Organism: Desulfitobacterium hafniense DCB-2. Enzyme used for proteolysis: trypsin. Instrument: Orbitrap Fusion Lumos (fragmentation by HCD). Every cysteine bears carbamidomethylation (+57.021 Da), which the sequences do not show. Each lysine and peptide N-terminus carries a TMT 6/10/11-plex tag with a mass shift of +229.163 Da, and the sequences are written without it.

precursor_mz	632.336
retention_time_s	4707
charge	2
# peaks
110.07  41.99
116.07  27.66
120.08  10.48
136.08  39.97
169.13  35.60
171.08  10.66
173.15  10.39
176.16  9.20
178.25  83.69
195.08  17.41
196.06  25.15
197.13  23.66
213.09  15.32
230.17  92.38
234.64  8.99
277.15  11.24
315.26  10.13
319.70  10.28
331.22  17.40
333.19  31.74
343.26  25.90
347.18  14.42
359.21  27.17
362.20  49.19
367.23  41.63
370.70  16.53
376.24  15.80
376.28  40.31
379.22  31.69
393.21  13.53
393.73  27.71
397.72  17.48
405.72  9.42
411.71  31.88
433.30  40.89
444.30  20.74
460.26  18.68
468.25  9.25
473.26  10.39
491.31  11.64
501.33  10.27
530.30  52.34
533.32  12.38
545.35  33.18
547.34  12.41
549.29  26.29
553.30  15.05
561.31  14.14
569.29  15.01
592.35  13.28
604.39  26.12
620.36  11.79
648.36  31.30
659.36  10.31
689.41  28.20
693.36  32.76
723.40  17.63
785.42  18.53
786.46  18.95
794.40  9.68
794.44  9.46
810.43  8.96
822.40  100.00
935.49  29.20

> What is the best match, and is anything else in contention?
HYYELVNP (confidence 95%)

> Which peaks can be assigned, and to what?
116.07 = y1+, 367.23 = b1+, 530.30 = b2+, 693.36 = b3+, 822.40 = b4+, 411.71 = b4++, 935.49 = b5+, 468.25 = b5++, 213.09 = y2-NH3+, 553.30 = y5-H2O+, 110.07 = imm. H, 136.08 = imm. Y, 230.17 = tag ion

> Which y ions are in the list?
y1.